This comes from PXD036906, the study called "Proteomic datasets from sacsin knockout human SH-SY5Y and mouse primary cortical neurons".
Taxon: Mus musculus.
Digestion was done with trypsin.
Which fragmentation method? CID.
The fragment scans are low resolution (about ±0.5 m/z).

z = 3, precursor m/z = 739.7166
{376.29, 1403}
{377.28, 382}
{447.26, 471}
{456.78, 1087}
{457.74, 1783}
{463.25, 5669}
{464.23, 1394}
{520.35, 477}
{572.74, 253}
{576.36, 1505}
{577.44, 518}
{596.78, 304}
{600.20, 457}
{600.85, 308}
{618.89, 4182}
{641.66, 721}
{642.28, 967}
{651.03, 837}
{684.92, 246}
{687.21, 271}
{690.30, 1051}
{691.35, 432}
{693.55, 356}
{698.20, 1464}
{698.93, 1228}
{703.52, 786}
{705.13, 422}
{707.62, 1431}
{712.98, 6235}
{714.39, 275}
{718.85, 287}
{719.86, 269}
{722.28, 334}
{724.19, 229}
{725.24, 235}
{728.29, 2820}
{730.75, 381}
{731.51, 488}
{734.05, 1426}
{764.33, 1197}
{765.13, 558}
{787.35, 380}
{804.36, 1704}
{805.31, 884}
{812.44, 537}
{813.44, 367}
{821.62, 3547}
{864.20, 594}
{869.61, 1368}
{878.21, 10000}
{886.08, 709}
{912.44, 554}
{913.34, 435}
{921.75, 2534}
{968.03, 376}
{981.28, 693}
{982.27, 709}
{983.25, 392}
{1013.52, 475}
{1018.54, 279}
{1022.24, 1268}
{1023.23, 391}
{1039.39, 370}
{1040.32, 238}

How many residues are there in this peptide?
A total of 14 residues.

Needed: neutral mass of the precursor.
In daltons, 2216.128, from (m/z − 1.00728) × 3.

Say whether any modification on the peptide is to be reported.
Yes. To report: a TMT 6/10/11-plex tag on the N-terminus, carbamidomethylation on C7 and a TMT 6/10/11-plex tag on K14.

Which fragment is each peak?
376.29 [y1]; 377.28 [y1 13C]; 463.25 [y2]; 576.36 [y3]; 577.44 [y3 13C]; 600.20 [b7++]; 651.03 [b8++]; 690.30 [y4]; 691.35 [y4 13C]; 698.20 [b9-H2O++]; 707.62 [b9++]; 722.28 [b4-H2O]; 734.05 [precursor-H2O+++]; 764.33 [b10++]; 804.36 [y5]; 805.31 [y5 13C]; 821.62 [b11++]; 878.21 [b12++]; 921.75 [b13++]; 1018.54 [y7]; 1039.39 [b6]; 1040.32 [b6 13C]

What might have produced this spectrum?
1. [+229.1629]-DHEEWIC[+57.0215]TINNISK[+229.1629] - firm, 99%